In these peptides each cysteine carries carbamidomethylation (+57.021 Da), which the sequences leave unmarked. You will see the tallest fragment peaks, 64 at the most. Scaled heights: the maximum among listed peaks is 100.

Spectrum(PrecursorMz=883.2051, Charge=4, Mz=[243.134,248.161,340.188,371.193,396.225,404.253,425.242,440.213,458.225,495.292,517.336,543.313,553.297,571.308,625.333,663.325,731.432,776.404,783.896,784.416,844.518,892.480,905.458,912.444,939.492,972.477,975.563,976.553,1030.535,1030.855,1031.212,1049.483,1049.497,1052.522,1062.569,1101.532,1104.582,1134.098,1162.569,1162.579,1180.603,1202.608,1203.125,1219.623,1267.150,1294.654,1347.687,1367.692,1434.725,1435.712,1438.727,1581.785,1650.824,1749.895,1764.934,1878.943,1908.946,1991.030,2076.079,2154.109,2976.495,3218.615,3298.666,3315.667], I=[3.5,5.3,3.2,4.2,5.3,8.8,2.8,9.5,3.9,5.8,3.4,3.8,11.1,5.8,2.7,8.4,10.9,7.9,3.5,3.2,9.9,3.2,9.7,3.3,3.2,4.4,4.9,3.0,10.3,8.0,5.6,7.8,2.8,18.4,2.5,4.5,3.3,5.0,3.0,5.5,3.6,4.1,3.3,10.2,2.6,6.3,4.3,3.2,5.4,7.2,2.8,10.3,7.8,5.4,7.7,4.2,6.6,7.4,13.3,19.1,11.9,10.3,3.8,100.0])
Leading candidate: TIPEINESLEHLYLQVNEINKFELTNICR (prob. 0.99)
Molecular formula: C156H249N41O50S
Calculated mass: 3528.7923 Da
Share of listed intensity explained: 52%
Bonds covered: 18 of 28
Order not shown by the fragments: T1-I2, N6-L9, N17-I19, T25-R29
Ion assignments: 663.325 is y5+ | 776.404 is y6+ | 905.458 is y7+ | 1052.522 is y8+ | 1180.603 is y9+ | 1294.654 is y10+ | 1650.824 is y13+ | 1749.895 is y14+ | 939.492 is y15++ | 1991.030 is y16+ | 2154.109 is y17+ | 1134.098 is y18++ | 1202.608 is y19++ | 1267.150 is y20++ | 2976.495 is y24+ | 1030.535 is y25+++ | 3218.615 is y26+ | 3315.667 is y27+ | 3298.666 is y27-NH3+ | 243.134 is int(EI) | 340.188 is int(IPE) | 458.225 is int(ELTN)

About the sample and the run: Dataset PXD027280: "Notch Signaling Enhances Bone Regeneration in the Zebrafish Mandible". This one is from Danio rerio. Conditions of this sample: material: regenerating mandible tissue. The digestion used trypsin. Mass spectrometer used: Q Exactive HF. Charge deconvolution was applied to those fragments whose charge was readable.